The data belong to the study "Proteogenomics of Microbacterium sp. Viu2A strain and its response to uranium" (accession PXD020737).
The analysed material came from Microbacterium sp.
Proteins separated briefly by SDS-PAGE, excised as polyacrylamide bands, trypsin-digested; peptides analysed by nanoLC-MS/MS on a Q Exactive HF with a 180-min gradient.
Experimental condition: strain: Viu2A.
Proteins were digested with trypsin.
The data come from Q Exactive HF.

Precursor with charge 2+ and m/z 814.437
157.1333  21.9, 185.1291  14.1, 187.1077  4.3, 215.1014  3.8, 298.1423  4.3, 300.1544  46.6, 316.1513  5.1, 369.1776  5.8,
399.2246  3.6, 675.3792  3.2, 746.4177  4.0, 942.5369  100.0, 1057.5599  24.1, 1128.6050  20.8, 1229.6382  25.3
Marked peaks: y6 at 675.3792; y7 at 746.4177; y9 at 942.5369; y10 at 1057.5599; y11 at 1128.6050; y12 at 1229.6382; b2 at 185.1291; b3 at 300.1544; b4 at 399.2246; a2 at 157.1333; DV-CO internal at 187.1077; DV internal at 215.1014; DVT-H2O internal at 298.1423; DVT internal at 316.1513
Peptide: AIDVTADPVATLQSAR
Confidence in the match: near certain
Other possibilities: none close
Modifications: none | Formula: C69H118N20O25 | Calculated mass: 1626.8577 Da | Share of listed intensity explained: 98% | Backbone bonds with an ion: 8 of 15 | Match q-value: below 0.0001 | Protein: PF03932 family protein CutC (cutC, A0AAJ5VAC6) | Residues whose order the peaks leave open: A1-I2, P8-V9, T11-R16